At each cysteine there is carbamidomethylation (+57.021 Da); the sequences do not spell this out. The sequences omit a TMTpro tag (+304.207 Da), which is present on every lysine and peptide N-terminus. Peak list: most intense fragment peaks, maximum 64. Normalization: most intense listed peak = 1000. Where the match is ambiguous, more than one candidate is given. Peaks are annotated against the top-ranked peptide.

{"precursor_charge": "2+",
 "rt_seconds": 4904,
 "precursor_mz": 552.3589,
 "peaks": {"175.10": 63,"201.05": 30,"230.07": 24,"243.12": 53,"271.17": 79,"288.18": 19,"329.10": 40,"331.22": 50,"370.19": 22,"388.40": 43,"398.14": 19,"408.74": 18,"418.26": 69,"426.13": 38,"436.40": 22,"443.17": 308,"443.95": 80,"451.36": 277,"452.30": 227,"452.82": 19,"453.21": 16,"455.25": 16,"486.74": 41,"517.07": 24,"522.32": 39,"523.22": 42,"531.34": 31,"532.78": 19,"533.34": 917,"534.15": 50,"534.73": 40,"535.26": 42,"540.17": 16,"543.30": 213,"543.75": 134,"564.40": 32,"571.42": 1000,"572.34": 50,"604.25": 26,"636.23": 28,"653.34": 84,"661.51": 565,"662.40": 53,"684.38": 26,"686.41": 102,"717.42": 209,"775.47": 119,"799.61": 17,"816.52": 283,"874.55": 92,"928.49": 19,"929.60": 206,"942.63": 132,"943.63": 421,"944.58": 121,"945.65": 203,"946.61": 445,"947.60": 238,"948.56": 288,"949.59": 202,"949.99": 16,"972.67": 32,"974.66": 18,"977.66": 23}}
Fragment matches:
m/z 175.10: y1
m/z 288.18: y2
m/z 571.42: y5
m/z 686.41: y6
m/z 418.26: b1
m/z 533.34: b2
m/z 604.25: b3
m/z 717.42: b4
m/z 816.52: b5
m/z 929.60: b6
m/z 271.17: y2-NH3
m/z 370.19: y3-NH3
m/z 543.30: prec-H2O²⁺
m/z 534.15: b2 isotope
m/z 572.34: y5 isotope
Best hit: LDALVLR (very likely)
Modified residues: only the fixed ones; Calculated mass: 1102.7035 Da; Bonds covered: 6 of 6; Observed mass: 1102.703 Da; Stretches of unproven order: none

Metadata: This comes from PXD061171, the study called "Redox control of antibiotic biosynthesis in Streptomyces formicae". The specimen is from Streptomyces formicae. Sample details: material: whole-cell biomass; medium: SFM agar; time: 5 days growth. The protease here was trypsin. The instrument was Orbitrap Eclipse, and the fragmentation method was CID. Fragments were measured at unit resolution, so match them within 0.5 m/z.